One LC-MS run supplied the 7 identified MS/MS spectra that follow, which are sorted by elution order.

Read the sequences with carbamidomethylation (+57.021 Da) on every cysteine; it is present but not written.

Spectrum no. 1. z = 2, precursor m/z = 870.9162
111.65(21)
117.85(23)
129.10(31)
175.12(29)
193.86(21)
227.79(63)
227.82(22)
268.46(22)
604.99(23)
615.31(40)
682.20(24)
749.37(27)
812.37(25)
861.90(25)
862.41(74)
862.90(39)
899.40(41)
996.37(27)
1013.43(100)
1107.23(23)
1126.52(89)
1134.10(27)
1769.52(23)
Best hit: KDENKLNSANGHEER - 0.90
Elemental formula: C69H113N25O28
Precursor mass error: -0.5 ppm
Explained intensity: 54%
Cleavages seen: 6 of 14
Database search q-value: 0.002
Protein match: RNA-binding protein 39 (Rbm39, Q8VH51)
Position in protein: 17-31
Marked peaks:
111.65(21) none
117.85(23) none
129.10(31) none
175.12(29) y1
193.86(21) none
227.79(63) none
227.82(22) none
268.46(22) none
604.99(23) none
615.31(40) b5
682.20(24) none
749.37(27) y13^2
812.37(25) y7
861.90(25) p-H2O^2
862.41(74) p-NH3^2
862.90(39) none
899.40(41) y8
996.37(27) none
1013.43(100) y9
1107.23(23) none
1126.52(89) y10
1134.10(27) none
1769.52(23) none

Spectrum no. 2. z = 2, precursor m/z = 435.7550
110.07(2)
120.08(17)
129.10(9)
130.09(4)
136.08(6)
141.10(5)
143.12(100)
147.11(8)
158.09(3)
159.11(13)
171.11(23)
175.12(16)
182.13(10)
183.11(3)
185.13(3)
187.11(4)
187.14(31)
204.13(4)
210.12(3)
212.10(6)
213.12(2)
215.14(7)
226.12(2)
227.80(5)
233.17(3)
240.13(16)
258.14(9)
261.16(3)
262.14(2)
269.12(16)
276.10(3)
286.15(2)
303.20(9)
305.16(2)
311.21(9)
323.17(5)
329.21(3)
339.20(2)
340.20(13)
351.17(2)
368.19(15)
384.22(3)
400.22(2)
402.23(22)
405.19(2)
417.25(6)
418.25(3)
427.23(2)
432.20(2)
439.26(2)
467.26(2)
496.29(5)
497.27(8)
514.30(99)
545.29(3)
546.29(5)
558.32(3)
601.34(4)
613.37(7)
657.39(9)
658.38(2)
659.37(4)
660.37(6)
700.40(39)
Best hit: GLSVPNGVK - 0.99
Elemental formula: C38H67N11O12
Precursor mass error: -1.9 ppm
Explained intensity: 62%
Cleavages seen: 6 of 8
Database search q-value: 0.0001
Protein match: Disabled homolog 2 (Dab2, P98078)
Position in protein: 405-413
Marked peaks:
110.07(2) none
120.08(17) none
129.10(9) y1-H2O
130.09(4) y1-NH3
136.08(6) none
141.10(5) none
143.12(100) a2
147.11(8) y1
158.09(3) none
159.11(13) SV-CO internal
171.11(23) b2
175.12(16) none
182.13(10) none
183.11(3) none
185.13(3) none
187.11(4) SV internal
187.14(31) none
204.13(4) none
210.12(3) none
212.10(6) PN internal
213.12(2) none
215.14(7) none
226.12(2) none
227.80(5) none
233.17(3) none
240.13(16) b3-H2O
258.14(9) b3
261.16(3) none
262.14(2) none
269.12(16) PNG internal
276.10(3) none
286.15(2) none
303.20(9) y3
305.16(2) none
311.21(9) none
323.17(5) none
329.21(3) none
339.20(2) b4-H2O
340.20(13) none
351.17(2) none
368.19(15) VPNG internal
384.22(3) none
400.22(2) none
402.23(22) none
405.19(2) none
417.25(6) y4
418.25(3) none
427.23(2) none
432.20(2) none
439.26(2) none
467.26(2) none
496.29(5) none
497.27(8) y5-NH3
514.30(99) y5
545.29(3) none
546.29(5) none
558.32(3) none
601.34(4) none
613.37(7) y6
657.39(9) none
658.38(2) none
659.37(4) none
660.37(6) none
700.40(39) y7

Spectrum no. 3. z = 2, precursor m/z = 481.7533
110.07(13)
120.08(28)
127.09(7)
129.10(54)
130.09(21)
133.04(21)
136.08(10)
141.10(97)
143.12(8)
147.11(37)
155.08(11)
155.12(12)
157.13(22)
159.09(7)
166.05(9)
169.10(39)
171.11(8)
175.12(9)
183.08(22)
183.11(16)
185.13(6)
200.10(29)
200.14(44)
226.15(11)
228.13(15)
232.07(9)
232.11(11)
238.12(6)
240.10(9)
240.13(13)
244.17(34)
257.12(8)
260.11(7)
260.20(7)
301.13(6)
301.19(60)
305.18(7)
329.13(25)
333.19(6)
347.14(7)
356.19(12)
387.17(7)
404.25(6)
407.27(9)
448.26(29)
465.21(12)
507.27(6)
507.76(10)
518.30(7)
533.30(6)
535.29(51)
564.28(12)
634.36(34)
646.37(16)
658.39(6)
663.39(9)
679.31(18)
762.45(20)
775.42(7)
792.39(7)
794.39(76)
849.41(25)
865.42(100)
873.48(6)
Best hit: LGLDVCSAK - 0.90
Elemental formula: C40H71N11O14S
Precursor mass error: +1.8 ppm
Explained intensity: 22%
Cleavages seen: 7 of 8
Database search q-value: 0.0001
Protein match: Trans-L-3-hydroxyproline dehydratase (L3hypdh, Q9CXA2)
Position in protein: 200-208
Marked peaks:
110.07(13) none
120.08(28) none
127.09(7) none
129.10(54) y1-H2O
130.09(21) y1-NH3
133.04(21) immonium C(cam)
136.08(10) none
141.10(97) none
143.12(8) a2
147.11(37) y1
155.08(11) none
155.12(12) none
157.13(22) none
159.09(7) none
166.05(9) none
169.10(39) none
171.11(8) b2
175.12(9) none
183.08(22) none
183.11(16) none
185.13(6) none
200.10(29) none
200.14(44) y2-H2O
226.15(11) none
228.13(15) none
232.07(9) none
232.11(11) none
238.12(6) none
240.10(9) none
240.13(13) none
244.17(34) none
257.12(8) none
260.11(7) none
260.20(7) none
301.13(6) none
301.19(60) none
305.18(7) y3
329.13(25) none
333.19(6) none
347.14(7) none
356.19(12) none
387.17(7) none
404.25(6) none
407.27(9) none
448.26(29) none
465.21(12) y4
507.27(6) none
507.76(10) none
518.30(7) none
533.30(6) none
535.29(51) none
564.28(12) y5
634.36(34) none
646.37(16) none
658.39(6) none
663.39(9) none
679.31(18) y6
762.45(20) none
775.42(7) none
792.39(7) y7
794.39(76) none
849.41(25) y8
865.42(100) none
873.48(6) none

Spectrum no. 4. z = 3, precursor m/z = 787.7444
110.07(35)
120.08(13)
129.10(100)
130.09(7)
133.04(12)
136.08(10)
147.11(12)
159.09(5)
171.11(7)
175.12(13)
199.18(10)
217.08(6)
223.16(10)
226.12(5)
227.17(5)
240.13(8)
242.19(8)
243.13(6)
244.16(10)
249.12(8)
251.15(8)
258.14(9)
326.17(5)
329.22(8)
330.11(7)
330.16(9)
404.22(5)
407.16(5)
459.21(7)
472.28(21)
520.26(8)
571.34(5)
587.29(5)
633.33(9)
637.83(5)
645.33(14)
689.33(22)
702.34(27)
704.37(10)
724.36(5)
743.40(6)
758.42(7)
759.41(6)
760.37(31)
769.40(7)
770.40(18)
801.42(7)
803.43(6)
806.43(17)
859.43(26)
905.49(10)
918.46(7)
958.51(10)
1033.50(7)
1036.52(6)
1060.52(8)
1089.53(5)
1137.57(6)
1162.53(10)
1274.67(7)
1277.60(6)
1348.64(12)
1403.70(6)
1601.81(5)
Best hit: LKPGDHILAVDDEVVAGCPVEK - 0.90
Elemental formula: C103H169N27O34S
Precursor mass error: +2.9 ppm
Explained intensity: 47%
Cleavages seen: 8 of 21
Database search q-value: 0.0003
Protein match: Multiple PDZ domain protein (Mpdz, Q8VBX6)
Position in protein: 1511-1532
Marked peaks:
110.07(35) immonium H
120.08(13) none
129.10(100) y1-H2O
130.09(7) y1-NH3
133.04(12) immonium C(cam)
136.08(10) none
147.11(12) y1
159.09(5) none
171.11(7) none
175.12(13) none
199.18(10) none
217.08(6) none
223.16(10) none
226.12(5) none
227.17(5) none
240.13(8) none
242.19(8) b2
243.13(6) none
244.16(10) none
249.12(8) none
251.15(8) none
258.14(9) y2-H2O
326.17(5) PVE internal
329.22(8) none
330.11(7) none
330.16(9) none
404.22(5) none
407.16(5) PGDH internal
459.21(7) none
472.28(21) y4
520.26(8) none
571.34(5) none
587.29(5) none
633.33(9) none
637.83(5) b12^2
645.33(14) none
689.33(22) y6
702.34(27) none
704.37(10) none
724.36(5) none
743.40(6) b14-NH3^2
758.42(7) none
759.41(6) none
760.37(31) y7
769.40(7) none
770.40(18) none
801.42(7) b15^2
803.43(6) none
806.43(17) none
859.43(26) y8
905.49(10) none
918.46(7) none
958.51(10) y9
1033.50(7) none
1036.52(6) none
1060.52(8) y20^2
1089.53(5) none
1137.57(6) none
1162.53(10) none
1274.67(7) b12
1277.60(6) none
1348.64(12) none
1403.70(6) b13
1601.81(5) none

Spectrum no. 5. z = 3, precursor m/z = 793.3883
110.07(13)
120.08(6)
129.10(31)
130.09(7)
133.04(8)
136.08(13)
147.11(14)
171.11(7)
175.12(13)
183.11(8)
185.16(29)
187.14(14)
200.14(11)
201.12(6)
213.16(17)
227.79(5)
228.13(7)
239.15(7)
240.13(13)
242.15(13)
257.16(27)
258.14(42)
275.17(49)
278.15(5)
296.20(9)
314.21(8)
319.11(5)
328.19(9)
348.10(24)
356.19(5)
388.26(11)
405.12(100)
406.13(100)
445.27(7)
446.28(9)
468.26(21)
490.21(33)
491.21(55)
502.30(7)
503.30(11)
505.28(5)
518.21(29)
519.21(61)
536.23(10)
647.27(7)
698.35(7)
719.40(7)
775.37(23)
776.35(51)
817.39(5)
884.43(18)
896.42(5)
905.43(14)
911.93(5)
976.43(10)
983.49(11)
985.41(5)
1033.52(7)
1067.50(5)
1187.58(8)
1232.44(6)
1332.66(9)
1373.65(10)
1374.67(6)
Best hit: IVTICGTSTDGMTHTQAVNLMK - 0.90
Elemental formula: C98H168N28O34S3
Precursor mass error: -0.4 ppm
Explained intensity: 15%
Cleavages seen: 8 of 21
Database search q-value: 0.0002
Protein match: Multiple PDZ domain protein (Mpdz, Q8VBX6)
Position in protein: 1898-1919
Marked peaks:
110.07(13) immonium H
120.08(6) none
129.10(31) y1-H2O
130.09(7) y1-NH3
133.04(8) immonium C(cam)
136.08(13) none
147.11(14) y1
171.11(7) none
175.12(13) none
183.11(8) none
185.16(29) a2
187.14(14) none
200.14(11) none
201.12(6) none
213.16(17) b2
227.79(5) none
228.13(7) none
239.15(7) none
240.13(13) none
242.15(13) none
257.16(27) none
258.14(42) none
275.17(49) none
278.15(5) y2
296.20(9) b3-H2O
314.21(8) b3
319.11(5) none
328.19(9) none
348.10(24) none
356.19(5) none
388.26(11) none
405.12(100) none
406.13(100) none
445.27(7) none
446.28(9) none
468.26(21) none
490.21(33) none
491.21(55) none
502.30(7) none
503.30(11) none
505.28(5) y4
518.21(29) none
519.21(61) none
536.23(10) none
647.27(7) none
698.35(7) none
719.40(7) none
775.37(23) none
776.35(51) none
817.39(5) y15^2
884.43(18) none
896.42(5) y17^2
905.43(14) none
911.93(5) none
976.43(10) y18^2
983.49(11) none
985.41(5) none
1033.52(7) none
1067.50(5) none
1187.58(8) none
1232.44(6) none
1332.66(9) none
1373.65(10) none
1374.67(6) none

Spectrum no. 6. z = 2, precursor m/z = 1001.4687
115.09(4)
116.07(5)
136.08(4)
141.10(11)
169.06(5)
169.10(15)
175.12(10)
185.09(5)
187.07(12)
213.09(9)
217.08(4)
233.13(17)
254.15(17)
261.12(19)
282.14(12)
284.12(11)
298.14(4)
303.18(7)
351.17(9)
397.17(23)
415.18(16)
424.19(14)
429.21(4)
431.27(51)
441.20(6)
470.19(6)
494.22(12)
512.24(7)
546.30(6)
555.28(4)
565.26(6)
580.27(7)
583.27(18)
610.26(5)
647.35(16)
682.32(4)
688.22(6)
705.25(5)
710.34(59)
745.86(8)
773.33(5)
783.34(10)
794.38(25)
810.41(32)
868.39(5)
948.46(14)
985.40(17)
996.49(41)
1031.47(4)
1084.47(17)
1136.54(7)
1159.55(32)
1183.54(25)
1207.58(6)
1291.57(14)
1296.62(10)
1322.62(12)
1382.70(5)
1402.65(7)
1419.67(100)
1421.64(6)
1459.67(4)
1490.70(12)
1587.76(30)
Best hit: EGIDPAPYYWYTDQRK - 0.99
Elemental formula: C93H128N22O28
Precursor mass error: -2.0 ppm
Explained intensity: 74%
Cleavages seen: 11 of 15
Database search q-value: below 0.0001
Protein match: Asparagine--tRNA ligase, cytoplasmic (Nars1, Q8BP47)
Position in protein: 503-518
Marked peaks:
115.09(4) none
116.07(5) none
136.08(4) immonium Y
141.10(11) PA-CO internal
169.06(5) b2-H2O
169.10(15) PA internal
175.12(10) none
185.09(5) DP-CO internal
187.07(12) b2
213.09(9) DP internal
217.08(4) none
233.13(17) PY-CO internal
254.15(17) none
261.12(19) PY internal
282.14(12) b3-H2O
284.12(11) DPA internal
298.14(4) none
303.18(7) none
351.17(9) none
397.17(23) b4-H2O
415.18(16) b4
424.19(14) PYY internal
429.21(4) PAPY internal
431.27(51) y3
441.20(6) none
470.19(6) none
494.22(12) b5-H2O
512.24(7) b5
546.30(6) y4
555.28(4) a6
565.26(6) b6-H2O
580.27(7) none
583.27(18) b6
610.26(5) PYYW internal
647.35(16) y5
682.32(4) none
688.22(6) none
705.25(5) none
710.34(59) y10^2
745.86(8) y11^2
773.33(5) PYYWY internal
783.34(10) none
794.38(25) y12^2
810.41(32) y6
868.39(5) none
948.46(14) none
985.40(17) none
996.49(41) y7
1031.47(4) none
1084.47(17) none
1136.54(7) none
1159.55(32) y8
1183.54(25) none
1207.58(6) none
1291.57(14) none
1296.62(10) none
1322.62(12) y9
1382.70(5) none
1402.65(7) y10-NH3
1419.67(100) y10
1421.64(6) none
1459.67(4) none
1490.70(12) y11
1587.76(30) y12
Likely also present: TDMDNQIVVSDYAQMDR, charge 2, m/z 1000.94; its peaks: y1 175.12, b2 217.08, b6 705.25, y6 783.34, y8 985.40, y9 1084.47, y10 1183.54, y11 1296.62

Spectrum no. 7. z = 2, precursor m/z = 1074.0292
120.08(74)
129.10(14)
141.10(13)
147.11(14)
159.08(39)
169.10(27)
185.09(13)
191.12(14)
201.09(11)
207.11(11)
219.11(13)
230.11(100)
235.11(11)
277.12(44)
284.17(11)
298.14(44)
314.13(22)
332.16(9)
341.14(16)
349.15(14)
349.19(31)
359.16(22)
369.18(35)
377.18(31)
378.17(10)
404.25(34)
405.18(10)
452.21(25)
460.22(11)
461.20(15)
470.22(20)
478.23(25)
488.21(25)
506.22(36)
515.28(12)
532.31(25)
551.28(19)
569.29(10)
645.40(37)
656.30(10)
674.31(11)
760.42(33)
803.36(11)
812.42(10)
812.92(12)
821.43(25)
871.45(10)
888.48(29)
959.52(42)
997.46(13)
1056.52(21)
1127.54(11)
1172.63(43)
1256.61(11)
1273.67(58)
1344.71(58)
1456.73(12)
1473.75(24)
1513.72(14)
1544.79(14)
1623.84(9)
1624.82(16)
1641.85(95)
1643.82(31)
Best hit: TGAFEPAEATVNAQDLQGSLK - 0.99
Elemental formula: C92H147N25O34
Precursor mass error: -4.8 ppm
Explained intensity: 82%
Cleavages seen: 16 of 20
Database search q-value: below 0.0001
Protein match: Notchless protein homolog 1 (Nle1, Q8VEJ4)
Position in protein: 303-323
Marked peaks:
120.08(74) immonium F
129.10(14) y1-H2O
141.10(13) PA-CO internal
147.11(14) y1
159.08(39) b2
169.10(27) PA internal
185.09(13) none
191.12(14) AF-CO internal
201.09(11) AE internal
207.11(11) none
219.11(13) AF internal
230.11(100) b3
235.11(11) none
277.12(44) FE internal
284.17(11) none
298.14(44) EPA internal
314.13(22) none
332.16(9) none
341.14(16) none
349.15(14) none
349.19(31) a4
359.16(22) none
369.18(35) PAEA internal
377.18(31) b4
378.17(10) none
404.25(34) y4
405.18(10) GAFE internal
452.21(25) none
460.22(11) none
461.20(15) none
470.22(20) PAEAT internal
478.23(25) a5
488.21(25) b5-H2O
506.22(36) b5
515.28(12) y5-NH3
532.31(25) y5
551.28(19) none
569.29(10) PAEATV internal
645.40(37) y6
656.30(10) b7-H2O
674.31(11) b7
760.42(33) y7
803.36(11) b8
812.42(10) y16-H2O^2
812.92(12) y16-NH3^2
821.43(25) y16^2
871.45(10) y8-NH3
888.48(29) y8
959.52(42) y9
997.46(13) none
1056.52(21) y10-NH3
1127.54(11) none
1172.63(43) y11
1256.61(11) none
1273.67(58) y12
1344.71(58) y13
1456.73(12) y14-NH3
1473.75(24) y14
1513.72(14) none
1544.79(14) y15
1623.84(9) y16-H2O
1624.82(16) y16-NH3
1641.85(95) y16
1643.82(31) none

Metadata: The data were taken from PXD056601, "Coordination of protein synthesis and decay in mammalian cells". Origin (species): Mus musculus. The protease here was trypsin. Setup: Orbitrap Exploris 480, HCD.